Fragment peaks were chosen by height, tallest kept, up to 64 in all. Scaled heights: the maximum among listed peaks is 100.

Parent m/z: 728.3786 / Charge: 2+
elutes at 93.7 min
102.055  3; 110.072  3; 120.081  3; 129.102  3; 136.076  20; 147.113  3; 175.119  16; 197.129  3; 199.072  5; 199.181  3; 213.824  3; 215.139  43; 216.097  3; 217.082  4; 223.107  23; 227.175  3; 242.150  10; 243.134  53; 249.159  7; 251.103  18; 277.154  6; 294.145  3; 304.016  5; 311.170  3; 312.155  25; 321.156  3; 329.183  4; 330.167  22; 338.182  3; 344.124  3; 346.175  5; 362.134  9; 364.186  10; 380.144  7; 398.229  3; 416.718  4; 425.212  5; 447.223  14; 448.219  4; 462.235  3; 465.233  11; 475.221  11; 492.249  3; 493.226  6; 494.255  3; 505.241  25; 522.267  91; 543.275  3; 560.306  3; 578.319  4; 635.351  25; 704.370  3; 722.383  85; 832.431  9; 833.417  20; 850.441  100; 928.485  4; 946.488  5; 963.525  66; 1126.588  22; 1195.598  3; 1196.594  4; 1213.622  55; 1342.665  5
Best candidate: LESYLQSLPSYR
Confidence: very strong, 99%
Chemical formula: C66H102N16O21; Calculated mass: 1454.7405 Da; Backbone bonds with an ion: 11 of 11; Taxon: Helicobacter cinaedi; Observed mass: 1454.743 Da; Stretches of unproven order: none
Marked peaks:
102.055  3 Imm-E; 110.072  3 unassigned; 120.081  3 unassigned; 129.102  3 unassigned; 136.076  20 Imm-Y; 147.113  3 unassigned; 175.119  16 y1; 197.129  3 unassigned; 199.072  5 internal-ES-H2O; 199.181  3 unassigned; 213.824  3 unassigned; 215.139  43 a2; 216.097  3 internal-QS; 217.082  4 internal-ES; 223.107  23 internal-SY-CO; 227.175  3 unassigned; 242.150  10 internal-LQ; 243.134  53 b2; 249.159  7 internal-YL-CO; 251.103  18 internal-SY; 277.154  6 internal-YL; 294.145  3 unassigned; 304.016  5 unassigned; 311.170  3 internal-LQS-H2O; 312.155  25 b3-H2O; 321.156  3 y2-NH3; 329.183  4 internal-LQS; 330.167  22 b3; 338.182  3 y2; 344.124  3 unassigned; 346.175  5 internal-SYL-H2O; 362.134  9 internal-ESY-H2O; 364.186  10 internal-SYL; 380.144  7 internal-ESY; 398.229  3 unassigned; 416.718  4 y7-H2O²⁺; 425.212  5 y3; 447.223  14 unassigned; 448.219  4 unassigned; 462.235  3 unassigned; 465.233  11 a4; 475.221  11 b4-H2O; 492.249  3 internal-SYLQ; 493.226  6 b4; 494.255  3 unassigned; 505.241  25 y4-NH3; 522.267  91 y4; 543.275  3 unassigned; 560.306  3 unassigned; 578.319  4 unassigned; 635.351  25 y5; 704.370  3 y6-H2O; 722.383  85 y6; 832.431  9 y7-H2O; 833.417  20 y7-NH3; 850.441  100 y7; 928.485  4 unassigned; 946.488  5 unassigned; 963.525  66 y8; 1126.588  22 y9; 1195.598  3 unassigned; 1196.594  4 y10-NH3; 1213.622  55 y10; 1342.665  5 y11

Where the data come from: The analysed material came from Helicobacter cinaedi CCUG 18818 = ATCC BAA-847. Proteolytic enzyme: trypsin. MS instrument: Q Exactive HF.